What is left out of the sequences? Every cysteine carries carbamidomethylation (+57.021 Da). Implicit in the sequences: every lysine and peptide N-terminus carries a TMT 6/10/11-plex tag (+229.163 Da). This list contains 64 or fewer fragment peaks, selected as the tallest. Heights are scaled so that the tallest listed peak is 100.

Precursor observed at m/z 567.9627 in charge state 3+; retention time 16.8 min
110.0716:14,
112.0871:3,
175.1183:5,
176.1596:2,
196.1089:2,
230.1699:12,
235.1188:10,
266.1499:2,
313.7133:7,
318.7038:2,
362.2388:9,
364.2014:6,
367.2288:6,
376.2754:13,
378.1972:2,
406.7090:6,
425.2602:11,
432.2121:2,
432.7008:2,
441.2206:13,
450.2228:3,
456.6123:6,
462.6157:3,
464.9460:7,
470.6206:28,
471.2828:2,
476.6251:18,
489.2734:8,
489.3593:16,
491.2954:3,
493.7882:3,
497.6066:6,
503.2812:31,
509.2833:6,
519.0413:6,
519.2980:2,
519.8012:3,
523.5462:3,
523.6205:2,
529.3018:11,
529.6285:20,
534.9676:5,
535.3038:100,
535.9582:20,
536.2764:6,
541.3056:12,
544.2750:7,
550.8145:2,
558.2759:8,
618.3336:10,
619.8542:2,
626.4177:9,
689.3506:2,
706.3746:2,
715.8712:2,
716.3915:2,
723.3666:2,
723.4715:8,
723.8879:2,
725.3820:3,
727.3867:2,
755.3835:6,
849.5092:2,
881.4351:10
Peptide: HHNHGS[+79.9663]PHLK (very strong)
Chemical formula: C66[13C]8H115N22[15N]2O20P | Explained intensity: 51% | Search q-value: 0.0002 | Protein: Cyclin-L1 (Ccnl1, Q52KE7) | Residues: 446-455 | Observed mass: 1700.866 Da
Interpreted peaks:
110.0716 immonium H
230.1699 intact tag
235.1188 PH internal
313.7133 y3++
362.2388 y4++
367.2288 b1
376.2754 y1
378.1972 b4++
406.7090 b5++
425.2602 y6-H3PO4++
441.2206 b6-H3PO4++
489.3593 y2
493.7882 y7-H3PO4++
535.3038 precursor-H3PO4+++
550.8145 y8-H3PO4++
558.2759 b8-H3PO4++
618.3336 b3
626.4177 y3
723.4715 y4
755.3835 b4
849.5092 y6-H3PO4
881.4351 b6-H3PO4

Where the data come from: The sample originates from Mus musculus. Enzymatic digestion was performed using trypsin. Measured on Q Exactive Plus (HCD).